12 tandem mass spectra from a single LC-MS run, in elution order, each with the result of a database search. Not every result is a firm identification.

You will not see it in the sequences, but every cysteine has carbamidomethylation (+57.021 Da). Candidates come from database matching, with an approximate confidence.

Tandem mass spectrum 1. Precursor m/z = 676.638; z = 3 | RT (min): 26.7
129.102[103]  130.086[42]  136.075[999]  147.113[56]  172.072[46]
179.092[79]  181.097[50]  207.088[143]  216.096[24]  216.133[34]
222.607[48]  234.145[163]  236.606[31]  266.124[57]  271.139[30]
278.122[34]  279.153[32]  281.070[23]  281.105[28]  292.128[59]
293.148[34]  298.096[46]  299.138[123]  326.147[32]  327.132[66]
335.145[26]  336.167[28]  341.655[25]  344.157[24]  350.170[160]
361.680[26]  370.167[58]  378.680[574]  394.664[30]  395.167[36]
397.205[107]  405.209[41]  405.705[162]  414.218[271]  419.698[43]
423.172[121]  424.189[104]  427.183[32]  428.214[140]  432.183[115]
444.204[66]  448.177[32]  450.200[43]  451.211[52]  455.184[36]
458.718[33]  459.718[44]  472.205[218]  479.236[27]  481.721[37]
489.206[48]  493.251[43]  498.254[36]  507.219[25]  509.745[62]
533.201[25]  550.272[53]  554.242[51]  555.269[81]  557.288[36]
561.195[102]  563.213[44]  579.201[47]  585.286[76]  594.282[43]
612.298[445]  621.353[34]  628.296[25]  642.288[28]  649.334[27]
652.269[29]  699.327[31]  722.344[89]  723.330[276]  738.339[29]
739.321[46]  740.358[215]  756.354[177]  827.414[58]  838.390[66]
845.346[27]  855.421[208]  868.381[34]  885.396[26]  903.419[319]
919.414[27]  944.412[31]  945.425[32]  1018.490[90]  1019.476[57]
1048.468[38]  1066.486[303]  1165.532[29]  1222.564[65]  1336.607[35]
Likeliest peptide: CHAGH[+15.9949]LNGVYYQGGTYSK
Estimated confidence: medium
What each peak is:
y1 +K	147.113
y2 +S	234.145
y3 +Y	397.205
y4 +T	498.254
y5 +G	555.269
y6 +G	612.298
y7 +Q	740.358
y8 +Y	903.419
y9 +Y	1066.486
y10 +V	1165.532
y11 +G	1222.564
y12 +N	1336.607
b2 +CH	298.096
b5 +AGH[+15.9949]	579.201
b8²⁺ +LNG	432.183
b9²⁺ +V	481.721
y1-H2O	129.102
y1-NH3	130.086
y2-H2O	216.133
y6-H2O	594.282
y7-H2O	722.344
y7-NH3	723.330
y7-H2O²⁺	361.680
y8-H2O	885.396
y9-H2O	1048.468
b5-H2O	561.195
b5-H2O²⁺	281.105
b7-H2O²⁺	394.664
b8-H2O	845.346
b8-H2O²⁺	423.172
b9-H2O	944.412
b10-H2O²⁺	554.242
int NG	172.072
int GGT	216.096
int HAG	266.124
int NGV	271.139
int YQ	292.128
int YY-CO	299.138
int YY	327.132
int QGGT	344.157
Y immonium	136.075

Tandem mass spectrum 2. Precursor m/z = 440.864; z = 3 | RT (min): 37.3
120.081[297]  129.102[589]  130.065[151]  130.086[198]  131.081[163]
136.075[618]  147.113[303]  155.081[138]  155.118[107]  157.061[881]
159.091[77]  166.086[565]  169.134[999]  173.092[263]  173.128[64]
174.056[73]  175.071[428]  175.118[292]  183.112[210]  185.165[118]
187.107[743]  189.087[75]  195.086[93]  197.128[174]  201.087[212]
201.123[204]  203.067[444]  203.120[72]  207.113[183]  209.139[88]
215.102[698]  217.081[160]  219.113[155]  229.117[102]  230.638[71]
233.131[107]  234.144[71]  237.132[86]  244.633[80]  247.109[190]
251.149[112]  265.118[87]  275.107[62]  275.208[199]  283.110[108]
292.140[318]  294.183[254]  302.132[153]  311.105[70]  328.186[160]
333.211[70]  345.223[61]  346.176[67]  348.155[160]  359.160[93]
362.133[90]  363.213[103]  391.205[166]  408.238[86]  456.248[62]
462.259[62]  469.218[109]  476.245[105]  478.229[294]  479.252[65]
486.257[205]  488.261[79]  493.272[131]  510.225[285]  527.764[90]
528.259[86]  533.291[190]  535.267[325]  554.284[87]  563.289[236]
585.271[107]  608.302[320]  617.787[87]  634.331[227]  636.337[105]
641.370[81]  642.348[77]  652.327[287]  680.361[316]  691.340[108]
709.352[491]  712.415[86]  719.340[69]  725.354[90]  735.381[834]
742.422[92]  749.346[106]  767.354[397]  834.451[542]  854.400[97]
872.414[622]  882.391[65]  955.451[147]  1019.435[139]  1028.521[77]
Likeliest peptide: SDVM[+15.9949]YTDW[+31.9898]KK
Estimated confidence: fairly high
Intensity explained: 28%
What each peak is:
y1 +K	147.113
y2 +K	275.208
y3 +W[+31.9898]	493.272
y4 +D	608.302
y5 +T	709.352
y6 +Y	872.414
y7 +M[+15.9949]	1019.435
y7²⁺	510.225
b2 +SD	203.067
b3 +V	302.132
y1-H2O	129.102
y1-NH3	130.086
y3-NH3	476.245
y5-H2O	691.340
y5-H2O²⁺	346.176
y6-H2O	854.400
y7-CH4SO	955.451
y7-CH4SO²⁺	478.229
a2	175.071
Y immonium	136.075
W immonium	159.091

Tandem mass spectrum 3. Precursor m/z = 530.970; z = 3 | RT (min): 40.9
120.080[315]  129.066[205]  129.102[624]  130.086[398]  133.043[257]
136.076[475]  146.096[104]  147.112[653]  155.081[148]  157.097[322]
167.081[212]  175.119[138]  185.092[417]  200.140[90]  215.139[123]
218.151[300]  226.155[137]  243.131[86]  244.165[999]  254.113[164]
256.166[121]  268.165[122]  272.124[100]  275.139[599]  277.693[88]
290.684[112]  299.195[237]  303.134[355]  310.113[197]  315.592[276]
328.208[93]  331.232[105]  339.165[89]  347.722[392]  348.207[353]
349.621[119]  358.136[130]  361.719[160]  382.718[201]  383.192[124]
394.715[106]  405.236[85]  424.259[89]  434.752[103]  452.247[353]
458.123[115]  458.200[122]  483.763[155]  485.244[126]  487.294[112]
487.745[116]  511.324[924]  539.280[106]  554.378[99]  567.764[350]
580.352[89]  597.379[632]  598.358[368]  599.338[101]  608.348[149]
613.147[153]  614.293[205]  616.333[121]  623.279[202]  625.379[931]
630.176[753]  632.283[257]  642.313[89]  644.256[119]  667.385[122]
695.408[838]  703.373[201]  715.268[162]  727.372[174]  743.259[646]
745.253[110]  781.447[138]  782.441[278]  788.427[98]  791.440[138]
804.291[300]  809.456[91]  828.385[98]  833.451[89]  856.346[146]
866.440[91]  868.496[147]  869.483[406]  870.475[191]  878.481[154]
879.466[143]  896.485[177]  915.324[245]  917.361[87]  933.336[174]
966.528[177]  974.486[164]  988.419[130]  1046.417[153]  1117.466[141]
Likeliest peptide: [+43.0058]-KRPSLPSSPSPGLPK
Estimated confidence: medium
Competing matches: K[+43.0058]RPSLPSSPSPGLPK [very low]
Localization is not certain.
What each peak is for the leading candidate:
y1 +K	147.112
y2 +P	244.165
y5 +PGL	511.324
y5²⁺	256.166
y6 +S	598.358
y7 +P	695.408
y7²⁺	348.207
y8 +S	782.441
y9 +S	869.483
y10 +P	966.528
y10²⁺	483.763
b2 +[+43.0058]-KR	328.208
b5 +PSL	625.379
b6²⁺ +P	361.719
b7 +S	809.456
b7²⁺	405.236
b8 +S	896.485
y1-H2O	129.102
y1-NH3	130.086
y2-H2O	226.155
y6-H2O	580.352
y8-H2O²⁺	382.718
b5-NH3	608.348
b7-H2O	791.440
b8-H2O	878.481
b8-NH3	879.466
a5	597.379
a8	868.496
int PSS-H2O	254.113
int PGL	268.165
int PSS	272.124
int PSPG	339.165
int PSPGL	452.247

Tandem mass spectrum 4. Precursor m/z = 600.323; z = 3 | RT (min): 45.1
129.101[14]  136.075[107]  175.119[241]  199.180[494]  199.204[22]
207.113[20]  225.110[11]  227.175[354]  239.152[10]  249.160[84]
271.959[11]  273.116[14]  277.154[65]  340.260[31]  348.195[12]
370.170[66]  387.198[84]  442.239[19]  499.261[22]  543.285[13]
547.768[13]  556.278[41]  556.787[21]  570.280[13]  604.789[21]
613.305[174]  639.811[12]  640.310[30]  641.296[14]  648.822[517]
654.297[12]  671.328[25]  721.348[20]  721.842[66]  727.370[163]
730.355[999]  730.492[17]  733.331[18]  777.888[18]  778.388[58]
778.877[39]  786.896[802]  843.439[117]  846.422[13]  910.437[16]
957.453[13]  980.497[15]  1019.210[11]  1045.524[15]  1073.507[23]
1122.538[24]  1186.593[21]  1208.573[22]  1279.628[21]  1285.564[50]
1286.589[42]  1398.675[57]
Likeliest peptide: none found

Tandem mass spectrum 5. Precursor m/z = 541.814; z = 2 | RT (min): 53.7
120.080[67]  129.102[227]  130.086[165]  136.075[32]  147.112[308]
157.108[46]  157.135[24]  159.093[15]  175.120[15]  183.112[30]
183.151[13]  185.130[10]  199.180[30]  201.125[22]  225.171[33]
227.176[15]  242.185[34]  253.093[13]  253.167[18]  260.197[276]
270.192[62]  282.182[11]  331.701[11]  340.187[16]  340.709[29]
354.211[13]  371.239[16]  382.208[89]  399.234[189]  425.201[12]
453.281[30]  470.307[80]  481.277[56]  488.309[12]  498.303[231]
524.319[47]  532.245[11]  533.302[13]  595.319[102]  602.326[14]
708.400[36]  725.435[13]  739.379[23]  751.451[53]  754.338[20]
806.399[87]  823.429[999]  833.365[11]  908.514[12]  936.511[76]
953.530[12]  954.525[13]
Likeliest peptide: RLEVD[-18.0106]IDIK
Estimated confidence: fairly high
Intensity explained: 82%
What each peak is:
y1 +K	147.112
y2 +I	260.197
y4 +ID	488.309
b2 +RL	270.192
b3 +E	399.234
b4 +V	498.303
b5 +D[-18.0106]	595.319
b6 +I	708.400
b7 +D	823.429
b8 +I	936.511
y1-H2O	129.102
y1-NH3	130.086
y2-H2O	242.185
y8-H2O	908.514
b2-NH3	253.167
b3-NH3	382.208
b4-NH3	481.277
b7-NH3	806.399
a3	371.239
a4	470.307
precursor-NH3²⁺	533.302
int VD[-18.0106]ID	425.201

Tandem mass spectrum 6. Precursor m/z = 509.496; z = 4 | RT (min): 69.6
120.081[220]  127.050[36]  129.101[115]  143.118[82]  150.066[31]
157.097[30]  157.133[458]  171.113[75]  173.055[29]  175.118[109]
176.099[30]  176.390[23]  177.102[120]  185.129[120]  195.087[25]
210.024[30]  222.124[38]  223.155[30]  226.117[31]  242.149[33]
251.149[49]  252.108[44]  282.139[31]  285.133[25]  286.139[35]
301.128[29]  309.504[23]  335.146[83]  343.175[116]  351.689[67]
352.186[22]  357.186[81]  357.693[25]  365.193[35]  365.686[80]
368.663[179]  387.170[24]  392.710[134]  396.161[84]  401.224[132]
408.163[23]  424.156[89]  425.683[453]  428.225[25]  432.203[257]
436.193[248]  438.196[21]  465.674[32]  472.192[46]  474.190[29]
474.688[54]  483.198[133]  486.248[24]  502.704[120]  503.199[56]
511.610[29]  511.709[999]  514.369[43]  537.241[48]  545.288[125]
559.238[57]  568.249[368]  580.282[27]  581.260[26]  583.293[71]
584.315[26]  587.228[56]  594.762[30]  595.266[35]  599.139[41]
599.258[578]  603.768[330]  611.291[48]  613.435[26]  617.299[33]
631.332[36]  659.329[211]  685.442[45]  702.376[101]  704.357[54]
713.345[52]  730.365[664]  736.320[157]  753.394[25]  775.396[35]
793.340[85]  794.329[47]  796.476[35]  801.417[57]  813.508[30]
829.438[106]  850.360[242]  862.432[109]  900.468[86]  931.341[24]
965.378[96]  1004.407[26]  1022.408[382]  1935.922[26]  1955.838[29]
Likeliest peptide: FFHLNAVALGDGGHYTCR
Estimated confidence: high
Intensity explained: 75%
What each peak is:
y1 +R	175.118
y2 +C	335.146
y3 +T	436.193
y4 +Y	599.258
y5 +H	736.320
y5²⁺	368.663
y6 +G	793.340
y7 +G	850.360
y7²⁺	425.683
y8 +D	965.378
y8²⁺	483.198
y9 +G	1022.408
y9²⁺	511.709
y10²⁺ +L	568.249
y11²⁺ +A	603.768
b3 +FFH	432.203
b4 +L	545.288
b5 +N	659.329
b6 +A	730.365
b6²⁺	365.686
b7 +V	829.438
b8 +A	900.468
y8-H2O²⁺	474.190
y8-NH3²⁺	474.688
y9-H2O	1004.407
y9-H2O²⁺	502.704
y9-NH3²⁺	503.199
y10-H2O²⁺	559.238
y11-H2O²⁺	594.762
b6-NH3	713.345
a5	631.332
int AV-CO	143.118
int AL-CO	157.133
int AV	171.113
int GD	173.055
int AL	185.129
int GH	195.087
int HL-CO	223.155
int AVA	242.149
int HL	251.149
int GGH	252.108
int FH	285.133
int LGD	286.139
int HY	301.128
int HLN	365.193
F immonium	120.081
y11-H2O²⁺+i	595.266

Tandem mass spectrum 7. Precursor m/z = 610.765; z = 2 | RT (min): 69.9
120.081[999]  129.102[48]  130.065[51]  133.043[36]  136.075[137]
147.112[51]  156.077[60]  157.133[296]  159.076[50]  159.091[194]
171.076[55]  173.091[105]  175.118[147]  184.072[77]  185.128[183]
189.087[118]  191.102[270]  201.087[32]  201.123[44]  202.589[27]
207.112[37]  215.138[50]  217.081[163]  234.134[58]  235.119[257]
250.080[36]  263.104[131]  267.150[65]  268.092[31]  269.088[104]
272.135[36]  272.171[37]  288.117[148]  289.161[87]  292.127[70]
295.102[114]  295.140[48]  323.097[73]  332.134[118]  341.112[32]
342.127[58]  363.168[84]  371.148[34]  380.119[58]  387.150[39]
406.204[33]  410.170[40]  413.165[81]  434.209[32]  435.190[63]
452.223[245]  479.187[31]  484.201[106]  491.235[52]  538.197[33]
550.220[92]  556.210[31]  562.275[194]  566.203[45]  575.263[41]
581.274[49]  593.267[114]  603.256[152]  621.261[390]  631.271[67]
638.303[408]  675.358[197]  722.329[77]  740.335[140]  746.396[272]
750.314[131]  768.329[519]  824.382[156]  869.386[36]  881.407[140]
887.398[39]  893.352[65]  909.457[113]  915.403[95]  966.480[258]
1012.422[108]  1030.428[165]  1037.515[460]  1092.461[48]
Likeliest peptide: HPDEAAFFDTA
Estimated confidence: high
Intensity explained: 42%
What each peak is:
y2 +TA	191.102
b2 +HP	235.119
b4 +DE	479.187
b5 +A	550.220
b6 +A	621.261
b7 +F	768.329
b8 +F	915.403
b9 +D	1030.428
y2-H2O	173.091
y3-H2O	288.117
y4-H2O	435.190
b3-H2O	332.134
b6-H2O	603.256
b7-H2O	750.314
b9-H2O	1012.422
a6	593.267
a7	740.335
a8	887.398
int PDE	342.127
int DEAA	387.150
int FFD	410.170
int PDEA	413.165
int PDEAA	484.201
int PDEAAF	631.271
F immonium	120.081

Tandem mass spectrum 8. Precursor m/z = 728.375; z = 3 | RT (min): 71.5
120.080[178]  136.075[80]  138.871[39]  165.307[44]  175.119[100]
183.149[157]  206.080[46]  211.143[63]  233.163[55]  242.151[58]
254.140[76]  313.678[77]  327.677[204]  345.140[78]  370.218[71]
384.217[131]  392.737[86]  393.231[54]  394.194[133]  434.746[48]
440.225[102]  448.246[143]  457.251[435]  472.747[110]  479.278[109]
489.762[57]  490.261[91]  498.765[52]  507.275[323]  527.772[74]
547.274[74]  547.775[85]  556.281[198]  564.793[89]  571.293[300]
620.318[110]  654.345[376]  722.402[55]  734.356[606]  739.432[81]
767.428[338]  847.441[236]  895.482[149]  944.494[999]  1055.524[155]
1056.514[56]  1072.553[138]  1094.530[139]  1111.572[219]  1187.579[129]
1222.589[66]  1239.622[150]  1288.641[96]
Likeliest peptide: [+43.0058]-RGHLFLQTDQPIYNPGQR
Estimated confidence: fairly high
Intensity explained: 89%
What each peak is:
y1 +R	175.119
y4 +PGQ	457.251
y5 +N	571.293
y6 +Y	734.356
y7 +I	847.441
y8 +P	944.494
y8²⁺	472.747
y9 +Q	1072.553
y10 +D	1187.579
y11 +T	1288.641
b3 +[+43.0058]-RGH	394.194
b4 +L	507.275
b4²⁺	254.140
b5 +F	654.345
b5²⁺	327.677
b6 +L	767.428
b6²⁺	384.217
b7 +Q	895.482
b7²⁺	448.246
b8²⁺ +T	498.765
b9 +D	1111.572
b9²⁺	556.281
b10 +Q	1239.622
b10²⁺	620.318
y4-NH3	440.225
y9-NH3	1055.524
b8-H2O²⁺	489.762
b9-NH3	1094.530
b9-H2O²⁺	547.274
b9-NH3²⁺	547.775
b10-NH3	1222.589
a6	739.432
int PI-CO	183.149
int PI	211.143
int LQ	242.151
int QTD	345.140
int FLQT	490.261
F immonium	120.080
Y immonium	136.075

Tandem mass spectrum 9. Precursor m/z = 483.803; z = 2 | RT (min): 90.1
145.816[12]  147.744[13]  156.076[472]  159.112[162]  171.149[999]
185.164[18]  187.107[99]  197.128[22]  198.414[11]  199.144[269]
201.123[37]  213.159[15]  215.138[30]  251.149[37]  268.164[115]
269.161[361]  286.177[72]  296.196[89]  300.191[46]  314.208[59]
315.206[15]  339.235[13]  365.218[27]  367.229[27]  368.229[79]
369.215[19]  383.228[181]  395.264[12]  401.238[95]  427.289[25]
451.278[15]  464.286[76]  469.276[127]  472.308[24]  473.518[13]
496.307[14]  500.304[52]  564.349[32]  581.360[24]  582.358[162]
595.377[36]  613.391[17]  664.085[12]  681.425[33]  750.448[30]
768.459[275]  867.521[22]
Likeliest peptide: VVSVLTVLH
Estimated confidence: high
Intensity explained: 87%
What each peak is:
y1 +H	156.076
y2 +L	269.161
y3 +V	368.229
y4 +T	469.276
y5 +L	582.358
y6 +V	681.425
y7 +S	768.459
y8 +V	867.521
b2 +VV	199.144
b3 +S	286.177
y2-H2O	251.149
y5-H2O	564.349
y7-H2O	750.448
b3-H2O	268.164
b6-H2O	581.360
a2	171.149
int VS-CO	159.112
int VL-CO	185.164
int VS	187.107
int LT-H2O	197.128
int TV	201.123
int VL	213.159
int LT	215.138
int VLT-H2O	296.196
int SVL	300.191
int VLT	314.208
int SVLT	401.238
int LTVL	427.289

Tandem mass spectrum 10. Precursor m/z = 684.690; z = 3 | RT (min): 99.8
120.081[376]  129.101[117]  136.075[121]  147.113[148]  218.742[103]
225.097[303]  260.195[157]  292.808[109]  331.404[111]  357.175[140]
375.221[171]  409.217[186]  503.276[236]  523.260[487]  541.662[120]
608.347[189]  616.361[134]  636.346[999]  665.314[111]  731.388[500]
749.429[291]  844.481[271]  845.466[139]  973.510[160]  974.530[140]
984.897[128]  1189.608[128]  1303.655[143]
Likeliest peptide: SHIANILNSEELDIQDLK
Estimated confidence: high
Intensity explained: 79%
What each peak is:
y1 +K	147.113
y2 +L	260.195
y3 +D	375.221
y4 +Q	503.276
y5 +I	616.361
y6 +D	731.388
y7 +L	844.481
y8 +E	973.510
y10 +SE	1189.608
y11 +N	1303.655
b2 +SH	225.097
b4 +IA	409.217
b5 +N	523.260
b6 +I	636.346
b7 +L	749.429
y1-H2O	129.101
b8-H2O	845.466
a6	608.347
int DIQ	357.175

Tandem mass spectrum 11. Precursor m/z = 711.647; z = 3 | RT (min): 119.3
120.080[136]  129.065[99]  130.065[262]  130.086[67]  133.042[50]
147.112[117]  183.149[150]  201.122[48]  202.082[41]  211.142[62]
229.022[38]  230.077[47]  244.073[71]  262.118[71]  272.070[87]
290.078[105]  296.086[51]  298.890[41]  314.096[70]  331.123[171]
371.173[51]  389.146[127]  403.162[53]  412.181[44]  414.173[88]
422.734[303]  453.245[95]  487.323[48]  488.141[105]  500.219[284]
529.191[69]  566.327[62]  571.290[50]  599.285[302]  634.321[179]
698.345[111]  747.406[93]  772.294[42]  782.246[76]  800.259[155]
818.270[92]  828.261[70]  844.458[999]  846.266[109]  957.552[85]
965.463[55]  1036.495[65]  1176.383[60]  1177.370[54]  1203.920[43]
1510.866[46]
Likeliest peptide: [-18.0106]-ECDTDGWTNDIPICEVVK
Estimated confidence: very low
What each peak is:
y1 +K	147.112
y5	634.321
y6 +I	747.406
y7 +P	844.458
y7²⁺	422.734
y8 +I	957.552
b2 +[-18.0106]-EC	272.070
b4 +DT	488.141
b7 +DGW	846.266
b10 +TND	1176.383
y1-NH3	130.086
b7-H2O	828.261
a2	244.073
a7	818.270
int IP-CO	183.149
int ND-CO	202.082
int IP	211.142
int ND	230.077
int CE	290.078
int TND	331.123
int PIC	371.173
int CEV	389.146
int ICE	403.162
int PICE	500.219
int PICEV	599.285
C(cam) immonium	133.042

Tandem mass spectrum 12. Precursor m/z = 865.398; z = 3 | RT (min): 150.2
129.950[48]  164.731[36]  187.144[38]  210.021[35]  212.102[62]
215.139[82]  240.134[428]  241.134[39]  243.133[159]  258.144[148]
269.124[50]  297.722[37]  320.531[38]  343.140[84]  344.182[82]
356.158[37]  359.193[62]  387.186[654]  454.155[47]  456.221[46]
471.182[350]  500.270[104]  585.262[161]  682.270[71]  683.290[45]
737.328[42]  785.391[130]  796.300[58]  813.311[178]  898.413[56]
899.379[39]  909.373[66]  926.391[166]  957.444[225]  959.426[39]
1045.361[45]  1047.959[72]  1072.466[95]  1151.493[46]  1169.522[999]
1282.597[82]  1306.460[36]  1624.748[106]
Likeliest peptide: [+43.0058]-TLEIPGNSDPNMIPDGDFNSYVR
Estimated confidence: low
What each peak is:
y6	785.391
y8 +GD	957.444
y9 +D	1072.466
y10 +P	1169.522
y10²⁺	585.262
y11 +I	1282.597
y14 +PNM	1624.748
y19²⁺	1047.959
b2 +[+43.0058]-TL	258.144
b3 +E	387.186
b4 +I	500.270
b2-H2O	240.134
a3	359.193
int PN	212.102
int LE-CO	215.139
int LE	243.133
int PGN	269.124
int PNM	343.140
int PGNS	356.158
int PGNSD	471.182

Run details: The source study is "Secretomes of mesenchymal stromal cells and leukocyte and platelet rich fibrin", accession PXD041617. The sample under study is from Homo sapiens. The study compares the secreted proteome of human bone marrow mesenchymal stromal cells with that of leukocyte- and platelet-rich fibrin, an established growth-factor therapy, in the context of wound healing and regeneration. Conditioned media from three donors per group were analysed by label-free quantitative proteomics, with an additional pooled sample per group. Recorded for this sample: material: L-PRF conditioned medium; extract: conditioned medium, 3 kDa ultrafiltration. The digest was prepared with trypsin. For these measurements the instrument was LTQ Orbitrap Elite and fragmentation was done by HCD.